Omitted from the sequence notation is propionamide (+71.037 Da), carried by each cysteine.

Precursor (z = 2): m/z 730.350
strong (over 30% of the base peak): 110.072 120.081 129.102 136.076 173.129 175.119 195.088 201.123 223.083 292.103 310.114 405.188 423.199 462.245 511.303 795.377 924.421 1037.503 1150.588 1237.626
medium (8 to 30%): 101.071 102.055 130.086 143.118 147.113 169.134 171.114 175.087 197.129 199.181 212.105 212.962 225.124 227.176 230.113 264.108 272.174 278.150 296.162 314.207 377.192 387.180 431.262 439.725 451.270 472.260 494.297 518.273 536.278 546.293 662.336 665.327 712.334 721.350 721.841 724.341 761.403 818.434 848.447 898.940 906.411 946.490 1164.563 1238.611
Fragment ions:
  102.06 immonium E
  110.07 immonium H
  120.08 immonium F
  173.13 internal SL-CO
  175.12 y1
  195.09 a2
  199.18 internal LI-CO
  201.12 internal SL
  223.08 b2
  227.18 internal LI
  292.10 b3-H2O
  310.11 b3
  314.21 internal SLI
  405.19 b4-H2O
  423.20 b4
  462.25 y3
  518.27 b5-H2O
  536.28 b5
  665.33 b6
  721.35 p-H2O++
  721.84 p-NH3++
  724.34 y5
  795.38 y6
  906.41 y7-H2O
  924.42 y7
  1037.50 y8
  1150.59 y9
  1237.63 y10
First choice: (+27.99)-GHSLIEAFDTWR, probability 90%
Modified residues: formylation on the N-terminus
Molecular formula: C66H94N18O20
Matched intensity: 63%
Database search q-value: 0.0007
From protein: Dihydropyrimidinase (DPYS, E1BFN6)
Protein's organism: Bos taurus
Observed mass: 1458.685 Da

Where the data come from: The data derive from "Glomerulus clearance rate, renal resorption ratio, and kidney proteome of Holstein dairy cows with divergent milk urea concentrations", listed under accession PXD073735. Derived from Bos taurus. Proteolysis: trypsin. Measurements were performed with Q Exactive HF as the instrument.